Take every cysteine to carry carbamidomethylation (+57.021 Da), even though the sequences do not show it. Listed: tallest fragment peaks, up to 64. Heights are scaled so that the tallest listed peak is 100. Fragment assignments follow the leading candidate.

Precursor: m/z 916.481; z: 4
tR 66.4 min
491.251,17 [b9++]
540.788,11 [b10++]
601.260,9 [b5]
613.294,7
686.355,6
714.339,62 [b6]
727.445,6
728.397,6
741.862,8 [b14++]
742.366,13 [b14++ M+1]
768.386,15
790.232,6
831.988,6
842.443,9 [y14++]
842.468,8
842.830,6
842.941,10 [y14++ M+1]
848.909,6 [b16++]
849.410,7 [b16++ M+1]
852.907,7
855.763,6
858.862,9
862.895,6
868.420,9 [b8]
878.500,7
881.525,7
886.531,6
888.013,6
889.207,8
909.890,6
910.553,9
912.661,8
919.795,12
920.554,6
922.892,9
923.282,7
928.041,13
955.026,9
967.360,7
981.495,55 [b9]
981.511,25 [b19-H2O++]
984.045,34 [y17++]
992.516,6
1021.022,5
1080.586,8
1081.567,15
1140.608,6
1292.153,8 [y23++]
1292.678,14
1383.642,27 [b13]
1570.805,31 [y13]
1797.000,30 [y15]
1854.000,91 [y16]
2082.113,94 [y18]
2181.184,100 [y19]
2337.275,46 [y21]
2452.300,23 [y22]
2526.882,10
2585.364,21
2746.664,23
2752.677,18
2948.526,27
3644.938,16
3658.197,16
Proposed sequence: VRDDDIPGLVMDGVVDLGIIGENVLEEELLNRR
Match probability: 90%
Formula: C157H264N44O54S | Explained intensity: 65% | Bond coverage: 15 of 32 | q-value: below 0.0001 | Residues the ladder does not order: V1-D5, P7-G8, G21-R33

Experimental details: Species listed for the study: Saccharomyces cerevisiae and Escherichia coli str. K-12 substr. W3110. Sample conditions: extract: newly synthesised protein eluate (amino acid-blocked streptavidin beads). Digest: trypsin. Instrument: Bruker Daltonics timsTOF series.